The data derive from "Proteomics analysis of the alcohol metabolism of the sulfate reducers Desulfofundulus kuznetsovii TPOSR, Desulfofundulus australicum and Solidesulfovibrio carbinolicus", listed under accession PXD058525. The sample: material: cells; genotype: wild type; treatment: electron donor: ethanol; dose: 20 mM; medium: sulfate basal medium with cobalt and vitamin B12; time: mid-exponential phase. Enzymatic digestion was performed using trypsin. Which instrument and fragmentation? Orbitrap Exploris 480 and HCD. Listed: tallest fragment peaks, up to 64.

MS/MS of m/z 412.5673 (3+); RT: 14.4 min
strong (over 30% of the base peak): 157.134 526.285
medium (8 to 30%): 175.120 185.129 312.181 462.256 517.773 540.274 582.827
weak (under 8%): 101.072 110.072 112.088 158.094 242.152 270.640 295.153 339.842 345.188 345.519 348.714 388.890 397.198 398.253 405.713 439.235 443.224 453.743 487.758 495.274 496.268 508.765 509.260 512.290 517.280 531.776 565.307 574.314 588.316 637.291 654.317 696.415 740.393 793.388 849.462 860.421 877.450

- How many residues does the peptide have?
  Length: 10 residues.

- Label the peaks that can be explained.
  y1 +R = 175.120, y2 +H = 312.181, y3 +M = 443.224, y4 +P = 540.274, y4++ = 270.640, y5 +N = 654.317, y6++ +R = 405.713, y7++ +L = 462.256, y8++ +Q = 526.285, y9++ +L = 582.827, y9+++ = 388.890, b2 +AL = 185.129, b6 = 696.415, b6++ = 348.714, y1-NH3 = 158.094, y2-NH3 = 295.153, y5-NH3 = 637.291, y6-NH3 = 793.388, y6-NH3++ = 397.198, y7-NH3++ = 453.743, y8-NH3++ = 517.773, y9-NH3++ = 574.314, a2 = 157.134, LQ internal = 242.152, QLR internal = 398.253, imm. Q = 101.072, imm. H = 110.072, imm. R-NH3 = 112.088

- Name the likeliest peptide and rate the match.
  ALQLRNPMHR [very high]